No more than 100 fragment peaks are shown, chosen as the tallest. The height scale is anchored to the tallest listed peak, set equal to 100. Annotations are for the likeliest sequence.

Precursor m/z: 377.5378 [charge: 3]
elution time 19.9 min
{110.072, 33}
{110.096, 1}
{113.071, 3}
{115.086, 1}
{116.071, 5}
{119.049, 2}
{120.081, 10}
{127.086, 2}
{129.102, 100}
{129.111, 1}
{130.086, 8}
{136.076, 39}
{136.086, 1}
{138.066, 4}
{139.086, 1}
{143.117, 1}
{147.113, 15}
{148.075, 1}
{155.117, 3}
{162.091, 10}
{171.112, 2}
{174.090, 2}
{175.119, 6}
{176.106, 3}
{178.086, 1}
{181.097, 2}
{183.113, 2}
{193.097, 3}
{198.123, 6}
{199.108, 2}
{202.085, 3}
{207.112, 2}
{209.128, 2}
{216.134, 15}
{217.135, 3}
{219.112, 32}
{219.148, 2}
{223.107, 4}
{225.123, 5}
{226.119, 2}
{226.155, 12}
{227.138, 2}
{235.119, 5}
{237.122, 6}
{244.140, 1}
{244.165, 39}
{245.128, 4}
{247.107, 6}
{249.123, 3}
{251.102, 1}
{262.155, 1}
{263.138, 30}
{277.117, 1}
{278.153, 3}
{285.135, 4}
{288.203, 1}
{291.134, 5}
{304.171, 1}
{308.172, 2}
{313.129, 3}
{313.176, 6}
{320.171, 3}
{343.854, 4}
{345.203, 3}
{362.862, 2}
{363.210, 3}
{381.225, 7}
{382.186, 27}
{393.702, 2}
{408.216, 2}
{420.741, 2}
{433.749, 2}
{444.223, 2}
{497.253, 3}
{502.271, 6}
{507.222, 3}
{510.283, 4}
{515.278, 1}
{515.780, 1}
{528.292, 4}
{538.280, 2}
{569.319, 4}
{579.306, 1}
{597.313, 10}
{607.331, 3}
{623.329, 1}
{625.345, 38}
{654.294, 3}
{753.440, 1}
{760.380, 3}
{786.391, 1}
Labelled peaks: 147.113 = y1; 244.165 = y2; 381.225 = y3; 528.292 = y4; 625.345 = y5; 313.176 = y5(2+); 753.440 = y6; 420.741 = y7(2+); 502.271 = y8(2+); 291.134 = b2; 444.223 = b7(2+); 129.102 = y1-H2O; 130.086 = y1-NH3; 226.155 = y2-H2O; 227.138 = y2-NH3; 510.283 = y4-H2O; 263.138 = a2; 382.186 = int. PFH; 110.072 = immonium H; 120.081 = immonium F; 136.076 = immonium Y
Proposed sequence: (+26.02)-TYSKPFHPK
Confidence in the match: 0.90
Next best: none
Modified residues: an acetaldehyde adduct on the N-terminus; Monoisotopic mass: 1129.5920 Da; Matched intensity: 62%; Cleavages seen: 8 of 8; Species: Homo sapiens; Order taken from the database: none

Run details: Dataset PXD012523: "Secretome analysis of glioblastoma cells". Taxon: Homo sapiens. Experimental condition: strain: LN308 glioblastoma cell line; material: conditioned medium (secretome); medium: serum-free DMEM; extract: ethanol-precipitated proteins, tryptic digest. Digestion: trypsin. Data were collected with HCD fragmentation on Q Exactive.